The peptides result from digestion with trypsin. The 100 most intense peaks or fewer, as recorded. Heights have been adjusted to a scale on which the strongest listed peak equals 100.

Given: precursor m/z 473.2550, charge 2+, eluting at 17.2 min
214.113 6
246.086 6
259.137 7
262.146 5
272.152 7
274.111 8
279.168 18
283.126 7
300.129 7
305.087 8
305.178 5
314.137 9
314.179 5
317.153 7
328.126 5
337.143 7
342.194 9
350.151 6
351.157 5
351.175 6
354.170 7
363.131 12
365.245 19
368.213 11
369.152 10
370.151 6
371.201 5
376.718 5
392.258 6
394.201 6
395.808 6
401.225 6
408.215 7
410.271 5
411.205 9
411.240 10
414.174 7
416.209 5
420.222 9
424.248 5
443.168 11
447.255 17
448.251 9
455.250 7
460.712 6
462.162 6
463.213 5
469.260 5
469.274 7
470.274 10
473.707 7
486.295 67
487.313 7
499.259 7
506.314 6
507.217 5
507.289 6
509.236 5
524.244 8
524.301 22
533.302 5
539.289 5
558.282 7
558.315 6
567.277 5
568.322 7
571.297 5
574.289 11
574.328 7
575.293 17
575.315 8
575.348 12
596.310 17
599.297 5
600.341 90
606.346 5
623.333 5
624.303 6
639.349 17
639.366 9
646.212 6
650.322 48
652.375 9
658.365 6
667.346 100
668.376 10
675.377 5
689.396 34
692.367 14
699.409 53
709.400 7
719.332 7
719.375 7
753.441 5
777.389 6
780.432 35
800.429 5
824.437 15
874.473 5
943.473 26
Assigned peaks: y2 at 279.168, internal-GQN at 300.129, internal-QNK at 371.201, internal-KPAI at 410.271, y4 at 447.255, b5 at 499.259, y5 at 575.348, b6 at 596.310, a7 at 639.349, b7-NH3 at 650.322, b7 at 667.346, y6 at 689.396, b8 at 780.432, y7-NH3 at 800.429, y8 at 874.473
First choice: AGQNKPAIF
Match confidence: 99%
Formula: C43H68N12O12; Calculated mass: 944.5080 Da; Precursor error: -13.2 ppm; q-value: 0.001; Peptide ends: one end was not made by the enzyme; Residues the ladder does not order: G2-Q3